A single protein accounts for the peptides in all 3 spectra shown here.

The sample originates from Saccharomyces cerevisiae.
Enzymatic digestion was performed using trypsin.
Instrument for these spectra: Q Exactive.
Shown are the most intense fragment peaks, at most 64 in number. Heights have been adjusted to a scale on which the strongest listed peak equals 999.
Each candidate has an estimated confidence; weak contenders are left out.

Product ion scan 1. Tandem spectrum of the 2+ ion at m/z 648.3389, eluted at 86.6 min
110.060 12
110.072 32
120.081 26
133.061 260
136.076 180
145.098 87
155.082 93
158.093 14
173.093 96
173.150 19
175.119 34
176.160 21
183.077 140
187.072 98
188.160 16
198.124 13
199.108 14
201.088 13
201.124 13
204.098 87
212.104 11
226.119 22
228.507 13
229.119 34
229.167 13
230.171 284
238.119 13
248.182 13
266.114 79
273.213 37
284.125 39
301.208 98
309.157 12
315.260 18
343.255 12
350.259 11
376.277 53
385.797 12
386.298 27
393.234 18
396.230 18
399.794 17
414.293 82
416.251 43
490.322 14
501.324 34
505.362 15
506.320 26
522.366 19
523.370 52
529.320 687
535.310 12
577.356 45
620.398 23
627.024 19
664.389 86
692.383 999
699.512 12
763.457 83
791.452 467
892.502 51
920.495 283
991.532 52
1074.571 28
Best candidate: (+229.16)-AIDYVEATAN
Conf.: 0.99
Could also be: none close
Fragment matches:
mz,ion
133.06,y1
204.10,y2
301.21,b1
414.29,b2
529.32,b3
692.38,b4
791.45,b5
920.50,b6
991.53,b7
187.07,y2-NH3
1074.57,b8-H2O
273.21,a1
386.30,a2
501.32,a3
664.39,a4
763.46,a5
892.50,a6
145.10,internal AT-CO
155.08,internal AT-H2O
173.09,internal AT
183.08,internal EA-H2O
201.09,internal EA
201.12,internal ID-CO
229.12,internal ID
136.08,immonium Y
230.17,intact tag

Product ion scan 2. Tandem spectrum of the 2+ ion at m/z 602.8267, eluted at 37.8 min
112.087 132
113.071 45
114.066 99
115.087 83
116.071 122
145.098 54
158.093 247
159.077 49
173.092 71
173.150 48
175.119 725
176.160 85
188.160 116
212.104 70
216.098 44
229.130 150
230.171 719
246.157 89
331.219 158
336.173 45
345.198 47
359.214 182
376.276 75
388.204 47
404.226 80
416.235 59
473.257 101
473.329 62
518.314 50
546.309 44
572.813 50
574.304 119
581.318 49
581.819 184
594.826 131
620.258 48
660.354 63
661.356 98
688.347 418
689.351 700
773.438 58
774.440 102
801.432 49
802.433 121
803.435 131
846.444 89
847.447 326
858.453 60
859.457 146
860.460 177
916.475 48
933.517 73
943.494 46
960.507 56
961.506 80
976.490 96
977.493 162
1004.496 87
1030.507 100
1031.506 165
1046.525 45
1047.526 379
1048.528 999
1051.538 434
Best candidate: (+229.16)-EGGTNIGTAR
Conf.: 0.99
Could also be: none close
Fragment matches:
mz,ion
175.12,y1
246.16,y2
404.23,y4
846.44,y9
359.21,b1
416.24,b2
473.26,b3
574.30,b4
688.35,b5
801.43,b6
858.45,b7
158.09,y1-NH3
229.13,y2-NH3
331.22,a1
546.31,a4
660.35,a5
773.44,a6
216.10,internal GGT
112.09,immonium R-NH3
230.17,intact tag

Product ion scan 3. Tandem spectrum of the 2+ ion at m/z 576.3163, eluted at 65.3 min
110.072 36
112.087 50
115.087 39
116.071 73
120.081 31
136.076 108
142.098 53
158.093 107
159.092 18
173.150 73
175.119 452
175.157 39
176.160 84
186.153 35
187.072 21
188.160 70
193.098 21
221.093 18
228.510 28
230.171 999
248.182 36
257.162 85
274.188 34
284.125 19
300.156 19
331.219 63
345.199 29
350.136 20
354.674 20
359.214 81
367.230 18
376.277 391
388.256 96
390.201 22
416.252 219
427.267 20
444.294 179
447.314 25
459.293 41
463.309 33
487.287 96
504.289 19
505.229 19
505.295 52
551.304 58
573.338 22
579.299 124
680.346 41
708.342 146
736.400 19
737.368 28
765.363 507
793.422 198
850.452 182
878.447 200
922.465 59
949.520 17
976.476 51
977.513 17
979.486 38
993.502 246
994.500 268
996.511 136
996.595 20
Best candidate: (+229.16)-EGYEGLVR
Conf.: 0.99
Could also be: none close
Fragment matches:
mz,ion
175.12,y1
274.19,y2
444.29,y4
573.34,y5
736.40,y6
793.42,y7
359.21,b1
579.30,b3
708.34,b4
765.36,b5
878.45,b6
977.51,b7
158.09,y1-NH3
257.16,y2-NH3
427.27,y4-NH3
331.22,a1
551.30,a3
680.35,a4
737.37,a5
850.45,a6
949.52,a7
300.16,internal EGL
350.14,internal GYE
112.09,immonium R-NH3
136.08,immonium Y
230.17,intact tag

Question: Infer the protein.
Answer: ATP-dependent 6-phosphofructokinase subunit beta (PFK2, P16862).

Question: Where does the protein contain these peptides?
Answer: EGYEGLVR (234-241), EGGTNIGTAR (261-270), AIDYVEATAN (370-379).

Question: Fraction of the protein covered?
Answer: That is 28 of 959 residues, so 3%.